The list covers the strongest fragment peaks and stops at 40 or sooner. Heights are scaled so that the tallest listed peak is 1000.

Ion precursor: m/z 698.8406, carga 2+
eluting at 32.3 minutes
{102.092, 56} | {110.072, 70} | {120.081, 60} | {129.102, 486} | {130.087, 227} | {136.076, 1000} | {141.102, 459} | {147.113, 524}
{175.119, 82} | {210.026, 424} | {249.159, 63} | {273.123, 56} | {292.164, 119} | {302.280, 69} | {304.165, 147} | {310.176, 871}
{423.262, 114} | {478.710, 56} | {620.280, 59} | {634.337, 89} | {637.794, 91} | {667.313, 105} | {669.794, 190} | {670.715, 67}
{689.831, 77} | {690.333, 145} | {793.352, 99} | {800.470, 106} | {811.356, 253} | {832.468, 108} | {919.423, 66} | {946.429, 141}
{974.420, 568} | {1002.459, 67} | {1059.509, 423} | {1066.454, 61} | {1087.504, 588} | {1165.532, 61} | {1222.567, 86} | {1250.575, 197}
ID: RTESYSSYIYK
Confidence: 90%
Mods: none | Elemental formula: C63H93N15O21 | Calculated mass: 1395.6670 Da | Mass error: -0.3 ppm | Precursor neutral mass: 1395.667 Da | Order taken from the database: R1-S7
Peak assignments:
mz,ion
129.102,y1-H2O
130.087,y1-NH3
136.076,imm. Y
147.113,y1
292.164,y2-H2O
310.176,y2
423.262,y3
478.710,b8-H2O^2+
689.831,parent-H2O^2+
690.333,parent-NH3^2+
793.352,b7-H2O
811.356,b7
946.429,a8
974.420,b8
1059.509,a9
1087.504,b9
1222.567,y10-H2O
1250.575,b10

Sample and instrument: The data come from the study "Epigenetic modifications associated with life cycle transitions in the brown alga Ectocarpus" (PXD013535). The sample comes from Ectocarpus siliculosus. Proteins were digested with trypsin. Fragmentation by HCD; spectra measured on Q Exactive HF-X.